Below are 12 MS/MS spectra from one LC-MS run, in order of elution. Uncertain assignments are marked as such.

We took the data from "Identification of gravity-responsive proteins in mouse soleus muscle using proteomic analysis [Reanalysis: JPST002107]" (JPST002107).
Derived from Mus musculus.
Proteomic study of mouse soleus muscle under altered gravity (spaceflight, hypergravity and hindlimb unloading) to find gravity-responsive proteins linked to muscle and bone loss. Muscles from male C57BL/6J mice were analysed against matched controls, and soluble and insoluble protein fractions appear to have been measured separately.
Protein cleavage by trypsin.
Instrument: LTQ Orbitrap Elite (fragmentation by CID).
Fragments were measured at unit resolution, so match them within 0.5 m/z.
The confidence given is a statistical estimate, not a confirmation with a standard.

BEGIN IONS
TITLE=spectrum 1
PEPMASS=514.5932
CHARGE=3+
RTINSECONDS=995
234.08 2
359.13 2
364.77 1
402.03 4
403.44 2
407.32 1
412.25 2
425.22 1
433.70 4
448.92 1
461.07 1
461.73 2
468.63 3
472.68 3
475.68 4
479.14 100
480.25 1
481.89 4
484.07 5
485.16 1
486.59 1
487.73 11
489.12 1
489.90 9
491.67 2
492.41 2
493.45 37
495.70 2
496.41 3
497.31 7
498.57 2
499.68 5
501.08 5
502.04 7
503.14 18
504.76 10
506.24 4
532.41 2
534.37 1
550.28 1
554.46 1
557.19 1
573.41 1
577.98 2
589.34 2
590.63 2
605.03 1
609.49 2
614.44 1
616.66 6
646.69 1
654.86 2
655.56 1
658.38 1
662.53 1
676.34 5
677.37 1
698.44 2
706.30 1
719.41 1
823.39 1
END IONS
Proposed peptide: (+57.02)-KKEFEM(+15.99)SNLQSK
ID confidence: 15%
Other possibilities: KK(+57.02)EFEM(+15.99)SNLQSK - 10%; K(+57.02)KEFEM(+15.99)SNLQSK - 10%
Matched peaks for the leading candidate: 475.68 (y4), 590.63 (b4)

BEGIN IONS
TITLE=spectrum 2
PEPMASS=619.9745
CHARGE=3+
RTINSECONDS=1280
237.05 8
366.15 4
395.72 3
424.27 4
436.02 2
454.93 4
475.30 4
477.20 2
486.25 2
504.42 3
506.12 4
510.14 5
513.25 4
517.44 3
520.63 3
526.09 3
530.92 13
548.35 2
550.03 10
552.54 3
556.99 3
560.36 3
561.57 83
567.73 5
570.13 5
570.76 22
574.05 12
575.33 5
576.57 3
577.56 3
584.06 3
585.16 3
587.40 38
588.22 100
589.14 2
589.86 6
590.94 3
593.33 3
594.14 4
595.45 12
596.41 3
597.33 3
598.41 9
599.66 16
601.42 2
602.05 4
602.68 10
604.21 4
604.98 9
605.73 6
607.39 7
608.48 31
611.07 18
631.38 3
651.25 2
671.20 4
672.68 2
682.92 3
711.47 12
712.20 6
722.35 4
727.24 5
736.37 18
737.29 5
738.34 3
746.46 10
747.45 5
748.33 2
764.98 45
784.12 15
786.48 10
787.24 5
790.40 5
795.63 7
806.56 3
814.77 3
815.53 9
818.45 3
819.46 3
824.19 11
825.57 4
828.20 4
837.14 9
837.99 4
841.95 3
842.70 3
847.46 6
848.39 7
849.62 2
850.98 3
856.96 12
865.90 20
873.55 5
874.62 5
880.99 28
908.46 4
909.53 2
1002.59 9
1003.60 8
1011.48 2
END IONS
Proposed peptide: no confident match

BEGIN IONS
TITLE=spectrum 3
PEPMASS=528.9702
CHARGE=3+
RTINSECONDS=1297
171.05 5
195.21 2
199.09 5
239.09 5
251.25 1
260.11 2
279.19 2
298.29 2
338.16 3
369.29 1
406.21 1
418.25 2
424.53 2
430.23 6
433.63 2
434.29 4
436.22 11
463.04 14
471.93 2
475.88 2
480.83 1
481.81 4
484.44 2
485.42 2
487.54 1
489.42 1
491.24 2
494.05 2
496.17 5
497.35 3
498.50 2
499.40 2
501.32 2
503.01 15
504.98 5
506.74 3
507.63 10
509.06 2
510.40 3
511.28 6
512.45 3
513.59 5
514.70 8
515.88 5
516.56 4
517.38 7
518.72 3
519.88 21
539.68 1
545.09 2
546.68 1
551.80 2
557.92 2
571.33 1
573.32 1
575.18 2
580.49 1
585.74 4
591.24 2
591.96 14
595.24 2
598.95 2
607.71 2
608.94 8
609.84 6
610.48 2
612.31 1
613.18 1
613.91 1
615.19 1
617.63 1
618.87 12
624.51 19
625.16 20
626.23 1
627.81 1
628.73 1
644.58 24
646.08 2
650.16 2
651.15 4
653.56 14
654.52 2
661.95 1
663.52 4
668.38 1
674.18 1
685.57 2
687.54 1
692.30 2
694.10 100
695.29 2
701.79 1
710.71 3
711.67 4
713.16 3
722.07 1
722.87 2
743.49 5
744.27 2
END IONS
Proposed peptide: none found

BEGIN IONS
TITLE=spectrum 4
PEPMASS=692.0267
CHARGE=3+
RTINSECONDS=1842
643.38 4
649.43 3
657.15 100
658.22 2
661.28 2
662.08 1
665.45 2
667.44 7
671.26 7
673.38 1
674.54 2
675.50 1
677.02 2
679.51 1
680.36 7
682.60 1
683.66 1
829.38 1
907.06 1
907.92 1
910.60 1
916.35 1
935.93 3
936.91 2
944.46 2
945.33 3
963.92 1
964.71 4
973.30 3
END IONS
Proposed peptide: K(+58.01)GSSFQTVSALHRENLNK
ID confidence: 35%
Matched peaks: 964.71 (b17++)

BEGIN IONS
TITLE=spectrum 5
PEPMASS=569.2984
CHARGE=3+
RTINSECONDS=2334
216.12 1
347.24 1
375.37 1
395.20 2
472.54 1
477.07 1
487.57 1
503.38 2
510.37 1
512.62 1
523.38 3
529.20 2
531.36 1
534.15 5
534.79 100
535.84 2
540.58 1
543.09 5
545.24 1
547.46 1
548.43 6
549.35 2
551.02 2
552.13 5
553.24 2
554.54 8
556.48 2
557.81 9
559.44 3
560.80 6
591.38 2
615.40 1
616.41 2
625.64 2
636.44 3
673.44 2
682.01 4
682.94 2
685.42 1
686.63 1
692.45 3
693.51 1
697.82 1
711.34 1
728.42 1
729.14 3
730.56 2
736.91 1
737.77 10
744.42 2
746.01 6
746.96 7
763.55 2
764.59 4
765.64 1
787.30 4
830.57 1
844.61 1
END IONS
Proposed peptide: SKQLEDELATMQK(+57.02)K
ID confidence: 50%
Other possibilities: SKQLEDELATM(+57.02)QKK - 20%
Matched peaks for the leading candidate: 692.45 (y5), 560.80 (y9++), 682.01 (y11++), 746.01 (y12++), 557.81 (b10++), 737.77 (y12-NH3++), 693.51 (y5 isotope)

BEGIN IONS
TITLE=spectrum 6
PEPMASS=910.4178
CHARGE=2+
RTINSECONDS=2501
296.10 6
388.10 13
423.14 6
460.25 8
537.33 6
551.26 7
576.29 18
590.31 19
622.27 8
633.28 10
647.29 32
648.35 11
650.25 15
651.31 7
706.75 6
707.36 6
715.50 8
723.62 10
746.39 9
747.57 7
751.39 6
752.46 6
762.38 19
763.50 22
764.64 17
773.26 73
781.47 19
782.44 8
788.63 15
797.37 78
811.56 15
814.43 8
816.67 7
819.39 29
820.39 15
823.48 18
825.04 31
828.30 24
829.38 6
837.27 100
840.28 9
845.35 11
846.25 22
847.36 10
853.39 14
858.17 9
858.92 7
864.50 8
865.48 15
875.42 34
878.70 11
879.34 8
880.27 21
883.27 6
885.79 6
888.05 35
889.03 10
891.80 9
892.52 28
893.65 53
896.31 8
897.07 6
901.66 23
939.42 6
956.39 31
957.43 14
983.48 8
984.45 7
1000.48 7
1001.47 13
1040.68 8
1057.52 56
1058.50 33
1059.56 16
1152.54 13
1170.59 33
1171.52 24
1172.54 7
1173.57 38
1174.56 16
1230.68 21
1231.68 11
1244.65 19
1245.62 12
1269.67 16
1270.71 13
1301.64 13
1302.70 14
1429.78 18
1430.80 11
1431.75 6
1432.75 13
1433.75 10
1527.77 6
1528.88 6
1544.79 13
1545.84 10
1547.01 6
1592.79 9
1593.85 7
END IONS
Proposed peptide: NIC(+57.02)YVITHGDAK(+57.02)DQE
ID confidence: 70%
Matched peaks: 576.29 (y4), 647.29 (y5), 762.38 (y6), 819.39 (y7), 956.39 (y8), 1057.52 (y9), 1170.59 (y10), 1269.67 (y11), 1432.75 (y12), 1592.79 (y13), 853.39 (y14++), 388.10 (b3), 551.26 (b4), 650.25 (b5), 763.50 (b6), 864.50 (b7), 1001.47 (b8), 1173.57 (b10), 1244.65 (b11), 1429.78 (b12), 715.50 (b12++), 1544.79 (b13), 837.27 (b14++), 939.42 (y8-NH3), 1152.54 (y10-H2O), 633.28 (b5-NH3), 746.39 (b6-NH3), 983.48 (b8-H2O), 1527.77 (b13-NH3), 622.27 (a5), 901.66 (precursor-H2O++), 648.35 (y5 isotope), 651.31 (b5 isotope), 820.39 (y7 isotope), 957.43 (y8 isotope), 1171.52 (y10 isotope), 1174.56 (b10 isotope), 1245.62 (b11 isotope), 1270.71 (y11 isotope), 1430.80 (b12 isotope), 1433.75 (y12 isotope), 1528.88 (b13-NH3 isotope), 1545.84 (b13 isotope), 1593.85 (y13 isotope)

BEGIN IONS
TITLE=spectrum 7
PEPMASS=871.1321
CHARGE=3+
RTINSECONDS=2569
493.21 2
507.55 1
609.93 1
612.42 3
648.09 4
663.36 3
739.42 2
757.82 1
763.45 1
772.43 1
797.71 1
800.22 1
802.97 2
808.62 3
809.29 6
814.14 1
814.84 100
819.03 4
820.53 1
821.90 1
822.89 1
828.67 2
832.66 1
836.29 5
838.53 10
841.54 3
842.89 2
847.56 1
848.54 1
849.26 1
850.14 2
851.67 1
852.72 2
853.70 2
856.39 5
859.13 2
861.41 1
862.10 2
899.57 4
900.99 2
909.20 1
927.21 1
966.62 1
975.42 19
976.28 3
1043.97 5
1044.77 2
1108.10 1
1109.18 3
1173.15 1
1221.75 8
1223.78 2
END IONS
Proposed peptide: VAPEEHPTLLTEAPLNPK(+57.02)ANREK
ID confidence: 25%
Other possibilities: VAPEEHPTLLTEAPLNPKANRE(+57.02)K - 10%
Matched peaks for the leading candidate: 899.57 (y7), 648.09 (y11++), 975.42 (y17++), 1043.97 (y18++), 814.84 (y21+++), 838.53 (y22+++), 663.36 (b6)

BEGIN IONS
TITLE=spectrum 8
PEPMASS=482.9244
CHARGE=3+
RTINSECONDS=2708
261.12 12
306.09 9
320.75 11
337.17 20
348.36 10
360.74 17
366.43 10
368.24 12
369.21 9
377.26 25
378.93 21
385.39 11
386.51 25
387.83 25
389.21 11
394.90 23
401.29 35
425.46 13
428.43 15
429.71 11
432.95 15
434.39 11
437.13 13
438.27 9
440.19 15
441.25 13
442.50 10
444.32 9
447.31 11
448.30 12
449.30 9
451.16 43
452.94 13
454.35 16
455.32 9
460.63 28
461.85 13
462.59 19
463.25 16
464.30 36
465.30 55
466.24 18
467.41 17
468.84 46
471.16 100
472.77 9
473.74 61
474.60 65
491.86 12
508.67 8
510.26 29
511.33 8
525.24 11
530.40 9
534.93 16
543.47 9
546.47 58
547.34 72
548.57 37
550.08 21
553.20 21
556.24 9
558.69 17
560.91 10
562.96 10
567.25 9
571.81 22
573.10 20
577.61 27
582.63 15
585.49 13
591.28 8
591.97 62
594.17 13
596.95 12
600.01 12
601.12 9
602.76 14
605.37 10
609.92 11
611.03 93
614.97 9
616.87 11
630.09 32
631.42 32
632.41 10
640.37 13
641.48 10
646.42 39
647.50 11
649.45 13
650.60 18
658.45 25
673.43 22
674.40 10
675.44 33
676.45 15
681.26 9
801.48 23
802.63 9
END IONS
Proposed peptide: ILDPAYQVDK(+43.01)GGK
ID confidence: 70%
Other possibilities: ILDPAYQVDKGGK(+43.01) - 15%
Matched peaks for the leading candidate: 261.12 (y3), 547.34 (y5), 646.42 (y6), 387.83 (y7++), 611.03 (y11++), 510.26 (b5), 673.43 (b6), 801.48 (b7), 401.29 (b7++), 451.16 (b8++), 511.33 (b5 isotope), 647.50 (y6 isotope), 674.40 (b6 isotope), 802.63 (b7 isotope)

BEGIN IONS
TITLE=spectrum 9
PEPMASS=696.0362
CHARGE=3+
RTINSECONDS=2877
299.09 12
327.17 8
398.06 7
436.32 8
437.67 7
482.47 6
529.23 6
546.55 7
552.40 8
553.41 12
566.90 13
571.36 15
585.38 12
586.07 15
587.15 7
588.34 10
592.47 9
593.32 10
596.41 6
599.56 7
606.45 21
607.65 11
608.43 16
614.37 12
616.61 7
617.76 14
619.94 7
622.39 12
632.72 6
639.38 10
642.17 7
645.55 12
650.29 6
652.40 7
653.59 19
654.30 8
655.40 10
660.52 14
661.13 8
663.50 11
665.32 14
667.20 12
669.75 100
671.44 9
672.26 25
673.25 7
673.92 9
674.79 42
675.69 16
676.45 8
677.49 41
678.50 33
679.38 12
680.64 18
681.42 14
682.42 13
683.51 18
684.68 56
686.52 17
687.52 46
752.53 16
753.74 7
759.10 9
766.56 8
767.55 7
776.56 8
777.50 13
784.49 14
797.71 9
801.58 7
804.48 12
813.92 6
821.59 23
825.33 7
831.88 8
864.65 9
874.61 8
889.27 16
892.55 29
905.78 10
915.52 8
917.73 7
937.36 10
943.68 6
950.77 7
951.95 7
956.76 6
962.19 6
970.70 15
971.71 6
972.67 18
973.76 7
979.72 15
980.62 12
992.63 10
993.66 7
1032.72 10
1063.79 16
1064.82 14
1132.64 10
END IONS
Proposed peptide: KGAEK(+57.02)LLGSLDIDHNQYK
ID confidence: 50%
Other possibilities: KGAE(+57.02)KLLGSLDIDHNQYK - 20%
Matched peaks for the leading candidate: 552.40 (y4), 804.48 (y6), 645.55 (y11++), 915.52 (y15++), 979.72 (y17++), 571.36 (b5), 684.68 (b6), 585.38 (b11++), 889.27 (b16++), 672.26 (y5-NH3), 970.70 (b17++ or y17-H2O++), 673.25 (y5-NH3 isotope)

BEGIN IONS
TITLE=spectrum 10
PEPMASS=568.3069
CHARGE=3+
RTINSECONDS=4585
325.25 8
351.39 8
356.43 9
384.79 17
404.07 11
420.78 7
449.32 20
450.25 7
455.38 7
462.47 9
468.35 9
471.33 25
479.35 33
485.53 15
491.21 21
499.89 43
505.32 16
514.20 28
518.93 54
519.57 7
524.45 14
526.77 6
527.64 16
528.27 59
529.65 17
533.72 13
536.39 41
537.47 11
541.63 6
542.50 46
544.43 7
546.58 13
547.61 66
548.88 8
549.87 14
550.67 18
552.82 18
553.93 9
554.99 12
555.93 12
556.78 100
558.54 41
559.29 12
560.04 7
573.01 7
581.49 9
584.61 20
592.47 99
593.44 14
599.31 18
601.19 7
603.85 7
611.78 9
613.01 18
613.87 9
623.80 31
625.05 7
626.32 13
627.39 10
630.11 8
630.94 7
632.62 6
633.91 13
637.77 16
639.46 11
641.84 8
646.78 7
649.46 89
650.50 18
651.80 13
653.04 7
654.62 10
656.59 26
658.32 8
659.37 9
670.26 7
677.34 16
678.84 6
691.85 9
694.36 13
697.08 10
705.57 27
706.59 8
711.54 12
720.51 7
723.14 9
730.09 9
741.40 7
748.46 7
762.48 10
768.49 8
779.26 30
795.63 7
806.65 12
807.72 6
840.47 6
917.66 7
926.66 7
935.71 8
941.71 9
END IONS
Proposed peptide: unidentified

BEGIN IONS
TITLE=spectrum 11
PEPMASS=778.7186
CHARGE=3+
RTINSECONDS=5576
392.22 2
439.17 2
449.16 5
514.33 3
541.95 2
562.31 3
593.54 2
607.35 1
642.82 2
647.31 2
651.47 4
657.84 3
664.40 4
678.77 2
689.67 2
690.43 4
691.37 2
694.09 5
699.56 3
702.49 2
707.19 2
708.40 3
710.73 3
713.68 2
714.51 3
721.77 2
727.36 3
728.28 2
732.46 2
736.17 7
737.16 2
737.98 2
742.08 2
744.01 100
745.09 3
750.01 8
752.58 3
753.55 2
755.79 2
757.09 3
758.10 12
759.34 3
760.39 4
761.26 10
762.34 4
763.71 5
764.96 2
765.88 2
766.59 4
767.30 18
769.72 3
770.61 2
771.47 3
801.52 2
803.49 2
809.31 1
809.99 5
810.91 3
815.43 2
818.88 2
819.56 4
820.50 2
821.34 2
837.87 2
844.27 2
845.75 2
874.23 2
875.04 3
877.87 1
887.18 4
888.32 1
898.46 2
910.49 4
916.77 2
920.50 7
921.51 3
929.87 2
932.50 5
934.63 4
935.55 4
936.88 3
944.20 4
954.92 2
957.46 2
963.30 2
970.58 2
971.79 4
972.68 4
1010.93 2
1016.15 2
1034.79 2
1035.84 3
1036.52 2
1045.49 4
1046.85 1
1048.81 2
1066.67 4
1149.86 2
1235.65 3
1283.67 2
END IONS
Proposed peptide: EN(+0.98)KNLQEEISDLTEQLGSTGK
ID confidence: 50%
Other possibilities: ENKN(+0.98)LQEEISDLTEQLGSTGK - 20%; ENKNLQEEISDLTEQLGSTGK selected as M+1 - 15%; ENKNLQ(+0.98)EEISDLTEQLGSTGK - 10%
Matched peaks for the leading candidate: 392.22 (y4), 449.16 (y5), 562.31 (y6), 690.43 (y7), 819.56 (y8), 920.50 (y9), 1235.65 (y12), 758.10 (b13++), 691.37 (y7 isotope), 820.50 (y8 isotope), 921.51 (y9 isotope)

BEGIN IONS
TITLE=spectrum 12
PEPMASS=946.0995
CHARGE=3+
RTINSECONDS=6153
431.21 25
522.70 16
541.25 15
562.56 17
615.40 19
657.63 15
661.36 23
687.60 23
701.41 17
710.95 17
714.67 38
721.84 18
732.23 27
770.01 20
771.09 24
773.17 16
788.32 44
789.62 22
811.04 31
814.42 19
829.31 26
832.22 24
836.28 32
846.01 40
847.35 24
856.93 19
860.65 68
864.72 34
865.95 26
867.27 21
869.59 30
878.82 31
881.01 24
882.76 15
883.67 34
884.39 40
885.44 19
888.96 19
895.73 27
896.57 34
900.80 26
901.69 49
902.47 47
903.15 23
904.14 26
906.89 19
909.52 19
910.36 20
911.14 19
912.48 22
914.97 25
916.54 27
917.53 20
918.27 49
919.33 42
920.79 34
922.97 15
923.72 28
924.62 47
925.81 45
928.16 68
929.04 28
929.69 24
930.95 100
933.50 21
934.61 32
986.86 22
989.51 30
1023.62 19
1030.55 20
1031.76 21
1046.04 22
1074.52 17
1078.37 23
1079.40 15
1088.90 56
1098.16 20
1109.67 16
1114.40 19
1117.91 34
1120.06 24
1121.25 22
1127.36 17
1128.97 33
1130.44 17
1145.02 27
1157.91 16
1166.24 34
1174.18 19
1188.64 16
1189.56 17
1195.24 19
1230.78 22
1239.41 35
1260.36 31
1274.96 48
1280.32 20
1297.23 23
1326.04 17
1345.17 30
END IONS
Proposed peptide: no reliable match